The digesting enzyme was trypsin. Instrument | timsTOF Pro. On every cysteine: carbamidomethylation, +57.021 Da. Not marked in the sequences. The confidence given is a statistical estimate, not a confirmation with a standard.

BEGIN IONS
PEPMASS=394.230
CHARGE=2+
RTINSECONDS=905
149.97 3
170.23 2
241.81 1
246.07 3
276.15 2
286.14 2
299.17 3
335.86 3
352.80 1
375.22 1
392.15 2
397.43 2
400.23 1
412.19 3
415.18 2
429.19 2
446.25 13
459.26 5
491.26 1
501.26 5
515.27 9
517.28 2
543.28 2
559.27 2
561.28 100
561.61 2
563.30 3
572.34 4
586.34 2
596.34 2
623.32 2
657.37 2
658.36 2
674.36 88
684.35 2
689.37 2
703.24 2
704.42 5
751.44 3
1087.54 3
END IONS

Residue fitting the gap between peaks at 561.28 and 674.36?
For a gap of 113.08, the match is leucine or isoleucine (L/I), with residue mass 113.08.

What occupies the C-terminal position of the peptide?
K (lysine).

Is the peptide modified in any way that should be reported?
None to report.

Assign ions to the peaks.
y2	276.15
y3	375.22
y4	446.25
y5	561.28
y6	674.36
internal DAVE	415.18

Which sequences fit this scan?
LLDAVEK
Confidence: 98%

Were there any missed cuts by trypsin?
None.

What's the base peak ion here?
Ion y5 is the peak at m/z 561.28: the last 5 residues (DAVEK), charge 1+.

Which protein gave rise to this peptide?
NAD(P)-binding domain-containing protein (PDIGIT_LOCUS2380, A0A9W4XI38), residues 239 to 245 (not unique: other genes encoding it, 1).